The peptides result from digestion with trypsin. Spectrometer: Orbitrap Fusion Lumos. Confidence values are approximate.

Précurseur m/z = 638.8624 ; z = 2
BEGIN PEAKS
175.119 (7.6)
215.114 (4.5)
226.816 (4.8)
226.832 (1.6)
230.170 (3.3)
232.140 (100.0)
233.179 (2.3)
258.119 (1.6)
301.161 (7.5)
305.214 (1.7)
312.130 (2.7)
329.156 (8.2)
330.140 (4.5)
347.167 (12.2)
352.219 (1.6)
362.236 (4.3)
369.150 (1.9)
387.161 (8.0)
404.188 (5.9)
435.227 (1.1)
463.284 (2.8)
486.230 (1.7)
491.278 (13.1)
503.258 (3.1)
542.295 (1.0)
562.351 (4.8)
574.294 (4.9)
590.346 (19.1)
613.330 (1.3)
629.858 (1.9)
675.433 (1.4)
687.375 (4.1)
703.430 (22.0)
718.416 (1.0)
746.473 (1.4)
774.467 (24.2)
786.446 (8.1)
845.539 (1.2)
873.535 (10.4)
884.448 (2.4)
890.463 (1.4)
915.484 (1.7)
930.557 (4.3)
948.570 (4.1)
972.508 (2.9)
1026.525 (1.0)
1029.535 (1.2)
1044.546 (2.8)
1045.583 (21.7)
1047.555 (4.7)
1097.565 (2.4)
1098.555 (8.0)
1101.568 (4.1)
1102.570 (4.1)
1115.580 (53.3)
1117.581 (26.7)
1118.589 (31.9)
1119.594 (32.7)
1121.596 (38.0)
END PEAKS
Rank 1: (+304.21)-GEVLAVGN(+0.98)GR
Estimated confidence: secure, 99%
Not ruled out: -
Mods: a TMTpro tag on the N-terminus and deamidation on N8; Calculated monoisotopic mass: 1275.7108 Da; Explained intensity: 55%; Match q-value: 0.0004
Assignments: 175.119 (y1), 215.114 (y2-NH3), 232.140 (y2), 305.214 (tag ion), 329.156 (y3-H2O), 330.140 (y3-NH3), 347.167 (y3), 362.236 (b1), 387.161 (y4-NH3), 404.188 (y4), 463.284 (a2), 486.230 (y5-NH3), 491.278 (b2), 503.258 (y5), 562.351 (a3), 574.294 (y6), 590.346 (b3), 629.858 (precursor-H2O^2), 675.433 (a4), 687.375 (y7), 703.430 (b4), 746.473 (a5), 774.467 (b5), 786.446 (y8), 845.539 (a6), 873.535 (b6), 915.484 (y9), 930.557 (b7), 1045.583 (b8)